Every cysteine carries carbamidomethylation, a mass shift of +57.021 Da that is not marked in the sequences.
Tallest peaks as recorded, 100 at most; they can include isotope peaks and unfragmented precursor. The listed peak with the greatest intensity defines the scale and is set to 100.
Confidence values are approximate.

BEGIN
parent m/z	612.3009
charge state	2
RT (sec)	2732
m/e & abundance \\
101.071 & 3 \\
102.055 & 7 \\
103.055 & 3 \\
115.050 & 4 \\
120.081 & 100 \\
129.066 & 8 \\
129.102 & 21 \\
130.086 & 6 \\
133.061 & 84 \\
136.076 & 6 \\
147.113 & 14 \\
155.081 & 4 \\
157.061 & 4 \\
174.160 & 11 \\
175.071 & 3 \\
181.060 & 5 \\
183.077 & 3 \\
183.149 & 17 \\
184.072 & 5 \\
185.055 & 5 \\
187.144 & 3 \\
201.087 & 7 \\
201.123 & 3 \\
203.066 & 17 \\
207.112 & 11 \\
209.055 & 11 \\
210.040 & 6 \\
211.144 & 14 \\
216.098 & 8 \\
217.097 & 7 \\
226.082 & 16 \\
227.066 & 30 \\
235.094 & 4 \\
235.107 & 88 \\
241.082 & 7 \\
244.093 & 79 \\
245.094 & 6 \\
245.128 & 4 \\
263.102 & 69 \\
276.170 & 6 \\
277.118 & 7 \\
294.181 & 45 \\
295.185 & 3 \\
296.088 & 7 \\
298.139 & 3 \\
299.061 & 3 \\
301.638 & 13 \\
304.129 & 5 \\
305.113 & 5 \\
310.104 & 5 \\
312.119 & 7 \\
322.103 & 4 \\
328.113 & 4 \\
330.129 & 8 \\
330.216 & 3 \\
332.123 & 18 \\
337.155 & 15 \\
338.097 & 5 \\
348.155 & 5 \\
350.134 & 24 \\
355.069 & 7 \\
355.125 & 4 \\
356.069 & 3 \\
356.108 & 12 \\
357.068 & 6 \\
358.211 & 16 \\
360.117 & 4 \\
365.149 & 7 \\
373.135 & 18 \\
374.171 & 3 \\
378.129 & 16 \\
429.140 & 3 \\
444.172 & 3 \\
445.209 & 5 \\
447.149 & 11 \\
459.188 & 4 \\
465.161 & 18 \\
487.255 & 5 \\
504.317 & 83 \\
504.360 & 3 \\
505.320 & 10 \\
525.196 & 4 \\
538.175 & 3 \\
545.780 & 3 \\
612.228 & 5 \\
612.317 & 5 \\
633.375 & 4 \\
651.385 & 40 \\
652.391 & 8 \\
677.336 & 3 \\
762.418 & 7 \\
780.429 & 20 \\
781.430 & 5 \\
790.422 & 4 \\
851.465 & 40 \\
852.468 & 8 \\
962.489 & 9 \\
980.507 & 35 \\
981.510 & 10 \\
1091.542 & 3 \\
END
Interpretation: DQEAEFPIFK
Confidence: very strong
PTMs: none | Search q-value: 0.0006 | Precursor neutral mass: 1222.587 Da
Fragment ions:
m/z 101.071: immonium Q
m/z 102.055: immonium E
m/z 120.081: immonium F
m/z 129.102: y1-H2O
m/z 130.086: y1-NH3
m/z 147.113: y1
m/z 183.077: internal EA-H2O
m/z 183.149: internal PI-CO
m/z 201.087: internal EA
m/z 211.144: internal PI
m/z 216.098: a2
m/z 226.082: b2-H2O
m/z 227.066: b2-NH3
m/z 244.093: b2
m/z 245.094: b2+i
m/z 245.128: internal FP
m/z 276.170: y2-H2O
m/z 277.118: internal EF
m/z 294.181: y2
m/z 295.185: y2+i
m/z 312.119: internal EAE-H2O
m/z 330.129: internal EAE
m/z 348.155: internal AEF
m/z 355.125: b3-H2O
m/z 356.108: b3-NH3
m/z 358.211: internal FPI
m/z 373.135: b3
m/z 374.171: internal EFP
m/z 444.172: b4
m/z 445.209: internal AEFP
m/z 487.255: internal EFPI
m/z 504.317: y4
m/z 505.320: y4+i
m/z 545.780: y9-H2O(2+)
m/z 651.385: y5
m/z 652.391: y5+i
m/z 762.418: y6-H2O
m/z 780.429: y6
m/z 781.430: y6+i
m/z 851.465: y7
m/z 852.468: y7+i
m/z 962.489: y8-H2O
m/z 980.507: y8
m/z 981.510: y8+i
m/z 1091.542: y9-NH3

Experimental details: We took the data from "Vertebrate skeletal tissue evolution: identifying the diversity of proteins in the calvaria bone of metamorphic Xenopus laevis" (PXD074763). Material from Xenopus laevis was analysed. Conditions of this sample: material: calvaria bone (frontoparietal); time: stage NF60 (metamorphic tadpole). Cleavage enzyme: trypsin. Measured on Q Exactive HF-X (HCD).